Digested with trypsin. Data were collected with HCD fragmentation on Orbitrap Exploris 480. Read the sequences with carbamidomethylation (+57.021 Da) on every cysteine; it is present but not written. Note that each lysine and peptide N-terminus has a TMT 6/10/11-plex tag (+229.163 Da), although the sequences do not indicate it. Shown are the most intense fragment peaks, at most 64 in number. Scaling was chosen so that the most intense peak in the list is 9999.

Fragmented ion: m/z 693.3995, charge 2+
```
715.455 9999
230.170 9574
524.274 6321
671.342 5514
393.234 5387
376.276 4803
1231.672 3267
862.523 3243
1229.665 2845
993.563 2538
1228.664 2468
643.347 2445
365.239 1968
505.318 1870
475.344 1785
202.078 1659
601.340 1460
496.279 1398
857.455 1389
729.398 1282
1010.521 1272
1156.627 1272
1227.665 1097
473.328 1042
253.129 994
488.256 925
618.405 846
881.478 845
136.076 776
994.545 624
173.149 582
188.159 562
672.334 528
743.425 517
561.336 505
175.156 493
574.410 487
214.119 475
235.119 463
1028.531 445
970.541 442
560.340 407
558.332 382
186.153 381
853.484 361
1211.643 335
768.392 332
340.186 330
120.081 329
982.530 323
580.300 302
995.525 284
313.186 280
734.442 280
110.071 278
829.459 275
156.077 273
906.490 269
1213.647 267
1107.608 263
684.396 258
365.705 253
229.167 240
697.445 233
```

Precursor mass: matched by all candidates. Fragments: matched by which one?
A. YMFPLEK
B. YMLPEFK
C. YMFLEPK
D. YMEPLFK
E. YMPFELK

Choice A (YMFPLEK).

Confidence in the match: 99%
Annotated peaks: 120.081 immonium F | 136.076 immonium Y | 230.170 tag ion | 340.186 int PLE | 365.239 a1 | 376.276 y1 | 393.234 b1 | 496.279 a2 | 505.318 y2 | 524.274 b2 | 618.405 y3 | 643.347 a3 | 671.342 b3 | 684.396 p-H2O(2+) | 697.445 y4-H2O | 715.455 y4 | 768.392 b4 | 853.484 a5 | 862.523 y5 | 881.478 b5 | 982.530 a6 | 993.563 y6 | 1010.521 b6
Another precursor seems to contribute: EEIQQILGSDCVVK/3 at m/z 692.72, with 475.344 y2 | 488.256 b2 | 574.410 y3 | 601.340 b3 | 729.398 b4 | 734.442 y4 | 857.455 b5 | 970.541 b6